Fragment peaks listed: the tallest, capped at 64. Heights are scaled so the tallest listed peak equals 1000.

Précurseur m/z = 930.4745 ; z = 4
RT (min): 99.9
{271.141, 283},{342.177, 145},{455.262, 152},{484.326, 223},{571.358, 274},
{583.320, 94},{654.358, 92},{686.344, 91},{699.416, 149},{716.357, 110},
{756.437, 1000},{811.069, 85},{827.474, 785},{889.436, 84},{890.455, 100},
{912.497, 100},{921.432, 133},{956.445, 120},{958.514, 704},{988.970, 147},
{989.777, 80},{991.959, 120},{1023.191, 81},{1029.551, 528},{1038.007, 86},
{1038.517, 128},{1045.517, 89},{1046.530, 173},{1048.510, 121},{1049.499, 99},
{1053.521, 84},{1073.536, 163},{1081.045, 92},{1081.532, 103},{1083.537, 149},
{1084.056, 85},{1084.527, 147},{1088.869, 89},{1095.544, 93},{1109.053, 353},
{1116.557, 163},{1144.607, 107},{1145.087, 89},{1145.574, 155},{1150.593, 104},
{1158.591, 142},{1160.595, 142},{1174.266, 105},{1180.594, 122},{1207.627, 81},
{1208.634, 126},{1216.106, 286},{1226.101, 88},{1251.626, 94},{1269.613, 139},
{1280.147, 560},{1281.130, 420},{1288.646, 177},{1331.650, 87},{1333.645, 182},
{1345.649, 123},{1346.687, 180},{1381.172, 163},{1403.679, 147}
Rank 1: AQAALQAVNSVQSGNLALAASAAAVDAGMAMAGQSPVLR with a potassium ion in place of a proton (+37.956 Da) (unlocalised), 0.90
Protein: Polypyrimidine tract-binding protein 1 (PTBP1, P26599) | Protein positions: 147-185 | Protein's organism: Homo sapiens
Peak assignments: 484.326 y4 | 571.358 y5 | 699.416 y6 | 756.437 y7 | 827.474 y8 | 958.514 y9 | 1029.551 y10 | 1160.595 y11 | 1288.646 y13 | 956.445 y20++ | 991.959 y21++ | 1048.510 y22++ | 1226.101 y26++ | 1269.613 y27++ | 1333.645 y28++ | 271.141 b3 | 342.177 b4 | 455.262 b5 | 583.320 b6 | 654.358 b7 | 1251.626 b13-NH3

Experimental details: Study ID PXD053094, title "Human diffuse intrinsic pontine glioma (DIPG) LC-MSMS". Species: Homo sapiens. Proteins were cut into peptides with trypsin. The mass spectrometer used was Q Exactive HF, with HCD as the fragmentation method.